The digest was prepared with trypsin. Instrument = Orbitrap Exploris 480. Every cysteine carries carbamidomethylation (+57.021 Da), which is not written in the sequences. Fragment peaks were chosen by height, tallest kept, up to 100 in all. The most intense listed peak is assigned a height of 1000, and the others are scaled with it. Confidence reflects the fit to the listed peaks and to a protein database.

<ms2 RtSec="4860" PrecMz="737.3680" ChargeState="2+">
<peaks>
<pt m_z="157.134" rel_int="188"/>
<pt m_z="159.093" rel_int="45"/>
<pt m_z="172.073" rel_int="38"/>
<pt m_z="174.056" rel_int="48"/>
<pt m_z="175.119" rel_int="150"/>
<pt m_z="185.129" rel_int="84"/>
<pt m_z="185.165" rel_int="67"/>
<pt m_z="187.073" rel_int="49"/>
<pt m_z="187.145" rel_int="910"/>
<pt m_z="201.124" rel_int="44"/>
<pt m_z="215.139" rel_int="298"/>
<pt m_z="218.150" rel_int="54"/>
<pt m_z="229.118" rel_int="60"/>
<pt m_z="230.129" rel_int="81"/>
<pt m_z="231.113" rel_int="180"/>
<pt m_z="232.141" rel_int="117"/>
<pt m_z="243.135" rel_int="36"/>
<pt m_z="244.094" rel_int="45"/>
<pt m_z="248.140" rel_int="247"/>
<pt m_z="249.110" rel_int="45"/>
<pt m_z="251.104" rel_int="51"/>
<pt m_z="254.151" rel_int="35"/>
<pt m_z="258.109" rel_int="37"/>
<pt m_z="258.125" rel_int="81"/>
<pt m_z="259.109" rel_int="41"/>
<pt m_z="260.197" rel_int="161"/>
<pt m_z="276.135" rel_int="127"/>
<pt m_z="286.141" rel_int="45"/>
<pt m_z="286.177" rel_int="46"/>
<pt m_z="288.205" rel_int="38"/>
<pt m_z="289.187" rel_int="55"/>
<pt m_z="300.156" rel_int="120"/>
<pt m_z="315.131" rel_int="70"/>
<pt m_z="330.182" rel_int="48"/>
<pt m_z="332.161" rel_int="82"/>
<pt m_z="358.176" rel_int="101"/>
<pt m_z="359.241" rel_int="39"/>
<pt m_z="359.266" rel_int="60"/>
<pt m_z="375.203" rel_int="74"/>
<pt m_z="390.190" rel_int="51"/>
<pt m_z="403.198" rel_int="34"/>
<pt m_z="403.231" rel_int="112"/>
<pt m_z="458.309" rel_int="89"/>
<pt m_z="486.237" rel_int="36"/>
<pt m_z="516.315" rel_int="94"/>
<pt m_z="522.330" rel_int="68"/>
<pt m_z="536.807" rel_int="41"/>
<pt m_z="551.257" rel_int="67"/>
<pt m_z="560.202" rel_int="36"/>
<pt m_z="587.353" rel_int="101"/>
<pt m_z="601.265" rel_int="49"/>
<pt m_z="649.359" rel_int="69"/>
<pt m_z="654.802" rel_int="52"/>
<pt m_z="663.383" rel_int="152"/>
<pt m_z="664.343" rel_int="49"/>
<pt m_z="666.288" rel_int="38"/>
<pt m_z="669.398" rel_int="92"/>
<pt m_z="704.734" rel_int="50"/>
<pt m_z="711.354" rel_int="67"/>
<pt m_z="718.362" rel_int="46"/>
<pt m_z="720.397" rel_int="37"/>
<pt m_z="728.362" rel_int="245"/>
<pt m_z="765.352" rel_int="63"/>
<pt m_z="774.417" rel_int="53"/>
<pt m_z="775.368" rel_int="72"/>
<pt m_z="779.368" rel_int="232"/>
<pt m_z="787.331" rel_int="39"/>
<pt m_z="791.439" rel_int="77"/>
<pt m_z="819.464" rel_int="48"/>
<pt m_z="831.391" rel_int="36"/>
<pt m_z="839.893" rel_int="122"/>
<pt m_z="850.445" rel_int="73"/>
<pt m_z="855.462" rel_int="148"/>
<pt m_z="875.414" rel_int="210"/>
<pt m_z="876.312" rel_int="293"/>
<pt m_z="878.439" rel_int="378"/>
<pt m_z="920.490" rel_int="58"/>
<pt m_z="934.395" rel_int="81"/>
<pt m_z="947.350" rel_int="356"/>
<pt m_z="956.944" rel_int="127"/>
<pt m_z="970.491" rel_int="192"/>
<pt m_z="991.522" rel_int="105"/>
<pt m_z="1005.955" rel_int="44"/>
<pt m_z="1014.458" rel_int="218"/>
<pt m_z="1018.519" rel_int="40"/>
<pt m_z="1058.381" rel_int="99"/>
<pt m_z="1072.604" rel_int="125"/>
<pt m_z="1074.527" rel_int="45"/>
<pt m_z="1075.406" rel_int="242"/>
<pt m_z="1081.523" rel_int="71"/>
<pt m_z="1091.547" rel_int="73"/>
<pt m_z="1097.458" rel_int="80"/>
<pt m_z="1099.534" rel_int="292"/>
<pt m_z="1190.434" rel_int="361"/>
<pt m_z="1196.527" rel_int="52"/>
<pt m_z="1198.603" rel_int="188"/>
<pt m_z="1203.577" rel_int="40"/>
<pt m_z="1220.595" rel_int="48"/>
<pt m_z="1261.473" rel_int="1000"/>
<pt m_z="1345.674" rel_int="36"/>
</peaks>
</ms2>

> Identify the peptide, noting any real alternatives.
QFVEN(+0.98)GEFYVLK
Certainty: high, 99%

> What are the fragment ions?
y2 (260.197) | y3 (359.266) | y4 (522.330) | y5 (669.398) | y7 (855.462) | y8 (970.491) | y9 (1099.534) | y10 (1198.603) | y11 (1345.674) | b2 (276.135) | b3 (375.203) | y9-H2O (1081.523) | b2-H2O (258.125) | b2-NH3 (259.109) | b3-NH3 (358.176) | b4-H2O (486.237) | b5-H2O (601.265) | b7-H2O (787.331) | b8-H2O (934.395) | b9-H2O (1097.458) | b10-H2O (1196.527) | a2 (248.140) | p-H2O^2 (728.362)